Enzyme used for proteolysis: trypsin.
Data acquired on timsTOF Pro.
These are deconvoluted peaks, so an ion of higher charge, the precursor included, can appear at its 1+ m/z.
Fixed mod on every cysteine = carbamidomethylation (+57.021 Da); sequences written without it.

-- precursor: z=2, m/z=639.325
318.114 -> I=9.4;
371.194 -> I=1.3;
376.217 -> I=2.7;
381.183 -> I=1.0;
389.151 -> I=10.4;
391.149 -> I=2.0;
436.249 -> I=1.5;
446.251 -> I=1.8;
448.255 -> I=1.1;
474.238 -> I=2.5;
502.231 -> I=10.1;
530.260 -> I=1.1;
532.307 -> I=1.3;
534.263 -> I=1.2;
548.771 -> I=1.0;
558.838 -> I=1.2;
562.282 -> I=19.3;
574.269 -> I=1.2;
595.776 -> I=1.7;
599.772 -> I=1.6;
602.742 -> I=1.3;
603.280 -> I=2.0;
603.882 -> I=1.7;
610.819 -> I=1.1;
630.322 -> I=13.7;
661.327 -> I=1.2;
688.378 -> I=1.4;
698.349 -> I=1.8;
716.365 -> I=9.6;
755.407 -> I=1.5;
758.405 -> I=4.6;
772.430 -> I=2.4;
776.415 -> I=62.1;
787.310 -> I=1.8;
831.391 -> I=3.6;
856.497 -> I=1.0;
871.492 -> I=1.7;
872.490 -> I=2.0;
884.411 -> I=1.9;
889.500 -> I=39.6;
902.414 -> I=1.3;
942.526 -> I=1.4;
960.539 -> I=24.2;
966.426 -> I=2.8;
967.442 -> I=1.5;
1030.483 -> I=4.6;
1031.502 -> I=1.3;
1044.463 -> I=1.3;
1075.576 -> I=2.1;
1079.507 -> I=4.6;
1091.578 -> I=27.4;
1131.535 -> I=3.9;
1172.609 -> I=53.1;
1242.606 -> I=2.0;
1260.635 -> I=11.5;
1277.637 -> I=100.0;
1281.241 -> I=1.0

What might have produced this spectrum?
GEMAIK(+86.04)DAQTK (90%)

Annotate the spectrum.
b3 318.114; y3 376.217; b4 389.151; y7-H2O++ 436.249; a5 474.238; b5 502.231; y5 562.282; y10++ 610.819; precursor-H2O++ 630.322; b6-H2O 698.349; b6 716.365; y6-H2O 758.405; y6 776.415; b7 831.391; y7-H2O 871.492; y7-NH3 872.490; b8-H2O 884.411; y7 889.500; b8 902.414; y8-H2O 942.526; y8 960.539; b9 1030.483; y9 1091.578; b10 1131.535; precursor 1277.637

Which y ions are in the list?
y3, y5, y6, y7, y8, y9 and y10.

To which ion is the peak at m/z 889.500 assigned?
What appears at m/z 889.500 is y7, namely the last 7 residues (IKDAQTK), charge 1+.

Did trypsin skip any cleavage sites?
No.